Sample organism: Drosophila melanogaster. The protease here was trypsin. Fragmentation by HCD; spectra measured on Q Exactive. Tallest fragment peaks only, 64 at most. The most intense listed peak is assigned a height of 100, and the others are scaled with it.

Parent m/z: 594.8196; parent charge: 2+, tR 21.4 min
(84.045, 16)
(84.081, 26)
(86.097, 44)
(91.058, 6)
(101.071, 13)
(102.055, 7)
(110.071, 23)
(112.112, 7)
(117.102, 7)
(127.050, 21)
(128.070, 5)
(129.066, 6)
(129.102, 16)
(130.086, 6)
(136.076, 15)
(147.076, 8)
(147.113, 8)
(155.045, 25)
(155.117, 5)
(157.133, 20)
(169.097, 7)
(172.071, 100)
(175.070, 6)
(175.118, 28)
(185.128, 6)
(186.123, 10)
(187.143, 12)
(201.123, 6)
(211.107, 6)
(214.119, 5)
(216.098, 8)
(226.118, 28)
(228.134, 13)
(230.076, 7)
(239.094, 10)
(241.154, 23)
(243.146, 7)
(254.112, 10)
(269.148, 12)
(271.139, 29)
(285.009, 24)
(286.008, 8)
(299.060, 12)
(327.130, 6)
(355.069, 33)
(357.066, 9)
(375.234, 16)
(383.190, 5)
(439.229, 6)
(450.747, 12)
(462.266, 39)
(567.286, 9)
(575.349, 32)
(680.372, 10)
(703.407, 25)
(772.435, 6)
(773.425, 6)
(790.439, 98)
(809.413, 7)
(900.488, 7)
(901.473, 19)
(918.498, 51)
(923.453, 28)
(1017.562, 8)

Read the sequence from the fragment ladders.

Charge 2+ and m/z 594.8196 put the neutral mass of the precursor at 1187.625 Da.

Start at 19.018 (water plus a proton) and follow the y series from the C-terminus:
y1 175.118: +156.100 = R
y3 375.234: +200.116 = a gap (could be L/I + S, or T + V, in either order)
y4 462.266: +87.032 = S
y5 575.349: +113.083 = L/I
y6 703.407: +128.058 = Q
y7 790.439: +87.032 = S
y8 918.498: +128.059 = Q
y9 1017.562: +99.064 = V
Beyond the last y ion, up to the whole peptide (MH+): 171.07 = a gap (could be G + N, in either order)

For the b series, read from the N-terminus and start from a proton (1.007):
b2 172.071: +171.064 = a gap (could be G + N, in either order)
b3 271.139: +99.068 = V

Partial sequence: [gap 171.064]VQSQLS[gap 200.116]R. Leu and Ile weigh the same, so both are written L.

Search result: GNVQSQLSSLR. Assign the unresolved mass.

171.064: GN, 171.064 by calculation
200.116: SL, 200.116 by calculation
Total: 1187.626 Da calculated, 1187.625 Da from the precursor.

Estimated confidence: high, 99%
Fragment matches:
- immonium Q-17, 84.045
- immonium L/I, 86.097
- immonium Q, 101.071
- int SS-28, 147.076
- b(2)-17, 155.045
- b(2), 172.071
- int SS, 175.070
- y(1), 175.118
- int NV-28, 186.123
- int LS, 201.123
- int NV, 214.119
- int QS, 216.098
- int VQ, 228.134
- a(3), 243.146
- b(3)-17, 254.112
- b(3), 271.139
- y(3), 375.234
- y(8)-18(2+), 450.747
- y(4), 462.266
- y(5), 575.349
- y(6), 703.407
- y(7)-18, 772.435
- y(7), 790.439
- y(8)-18, 900.488
- y(8)-17, 901.473
- y(8), 918.498
- y(9), 1017.562